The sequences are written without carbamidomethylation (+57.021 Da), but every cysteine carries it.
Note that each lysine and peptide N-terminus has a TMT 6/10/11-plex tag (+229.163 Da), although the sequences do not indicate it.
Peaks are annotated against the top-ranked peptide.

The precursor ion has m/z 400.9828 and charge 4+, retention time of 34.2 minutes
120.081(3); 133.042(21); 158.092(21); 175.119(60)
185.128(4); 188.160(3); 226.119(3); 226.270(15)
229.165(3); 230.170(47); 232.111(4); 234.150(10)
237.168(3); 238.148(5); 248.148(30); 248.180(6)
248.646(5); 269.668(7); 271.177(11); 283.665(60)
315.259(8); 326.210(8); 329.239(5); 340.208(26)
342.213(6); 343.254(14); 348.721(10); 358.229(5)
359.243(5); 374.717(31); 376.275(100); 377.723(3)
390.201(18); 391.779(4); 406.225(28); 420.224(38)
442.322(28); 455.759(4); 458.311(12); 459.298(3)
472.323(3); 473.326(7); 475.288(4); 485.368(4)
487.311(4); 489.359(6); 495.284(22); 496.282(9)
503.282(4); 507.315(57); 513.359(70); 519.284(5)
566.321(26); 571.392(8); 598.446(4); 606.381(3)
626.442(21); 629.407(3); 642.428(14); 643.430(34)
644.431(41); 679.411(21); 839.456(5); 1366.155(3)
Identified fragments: 133.042 is C(cam) immonium, 230.170 is tag ion, 248.148 is b2²⁺, 283.665 is b3²⁺, 340.208 is b4²⁺, 358.229 is b1, 359.243 is y1-NH3, 376.275 is y1, 420.224 is b5²⁺, 495.284 is b2, 507.315 is y2, 566.321 is b3, 606.381 is y3, 679.411 is b4
ID: QHALCVGVMK (99%)
PTMs: only the fixed ones
Formula: C64[13C]8H123N17[15N]2O17S2
Calculated monoisotopic mass: 1599.8995 Da
Precursor mass error: +1.6 ppm
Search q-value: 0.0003
Neutral mass: 1599.902 Da
Residues the ladder does not order: V6-G7

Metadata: Organism of origin: Homo sapiens. The study examines how the kinase MST4 drives osteosarcoma cell proliferation. SaOS-2 osteosarcoma cells overexpressing MST4 were compared with empty-vector control cells (three dish replicates each) by TMT-labelled quantitative proteomics, with follow-up PRM validation and siRNA knockdown of candidate proteins. Conditions of this sample: strain: SaOS-2; material: osteosarcoma cells; tmt mix: MST4 overexpression and empty vector control, three replicates each. Protease for the digest: trypsin. The peptide ions were fragmented by HCD; the mass spectrometer was Orbitrap Fusion.